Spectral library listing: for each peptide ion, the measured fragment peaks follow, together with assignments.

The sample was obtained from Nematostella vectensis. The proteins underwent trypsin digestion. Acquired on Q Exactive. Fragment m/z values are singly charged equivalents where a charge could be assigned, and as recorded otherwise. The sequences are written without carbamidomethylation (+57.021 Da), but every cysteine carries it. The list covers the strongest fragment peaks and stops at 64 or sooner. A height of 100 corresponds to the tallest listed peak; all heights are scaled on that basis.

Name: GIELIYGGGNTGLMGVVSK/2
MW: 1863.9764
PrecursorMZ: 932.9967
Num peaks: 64
129.102 22 y1-H2O
133.043 24
136.076 9 immonium Y
143.118 23 a2
147.113 11 y1
171.113 31 b2
175.119 11
216.080 7
234.145 13 y2
246.156 9
287.135 6
292.079 23
300.155 47 b3
318.177 12
331.143 64
333.213 12 y3
368.217 8
371.175 11
405.164 15
413.239 48 b4
432.234 7
462.185 16
489.302 11 y5
518.295 7
526.321 11 b5
632.316 14
703.352 39
785.355 9
786.371 10
787.413 34
816.431 20
855.381 6
865.862 5
887.470 19
892.441 7
892.447 8
916.464 8
953.444 12
988.521 40 y10-NH3
1005.534 36 y10
1042.488 9
1043.560 21
1089.563 31
1119.589 9 y12
1120.578 9
1130.600 16
1133.583 48
1171.529 15
1176.602 30 y13
1203.618 34
1223.561 8
1229.656 10
1232.647 40
1273.615 19
1290.646 100
1339.668 71 y14
1345.734 12
1385.691 6
1403.734 37
1444.801 7
1452.760 11 y15
1534.765 21
2255.354 7
2368.394 9
Est. probability: 99%